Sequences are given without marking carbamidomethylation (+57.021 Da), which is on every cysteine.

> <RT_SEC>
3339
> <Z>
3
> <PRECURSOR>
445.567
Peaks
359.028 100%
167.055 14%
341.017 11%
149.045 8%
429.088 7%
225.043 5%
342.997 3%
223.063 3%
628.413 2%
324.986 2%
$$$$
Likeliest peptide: LFNYGSHEVLR (prob. 60%)
Measured neutral mass: 1333.679 Da
Annotated peaks: no assignments

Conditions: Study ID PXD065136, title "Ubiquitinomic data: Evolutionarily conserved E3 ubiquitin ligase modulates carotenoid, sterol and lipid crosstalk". Organism of origin: Phaffia rhodozyma. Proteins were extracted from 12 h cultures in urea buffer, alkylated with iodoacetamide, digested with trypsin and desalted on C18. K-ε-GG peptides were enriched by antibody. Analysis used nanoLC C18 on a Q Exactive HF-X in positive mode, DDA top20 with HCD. Sample details: strain: CBS 6938; material: cells; time: 12 h culture; extract: K-ε-GG ubiquitin remnant peptide enrichment. Peptides were produced with trypsin as the protease. MS/MS on Q Exactive HF-X, fragmentation by HCD.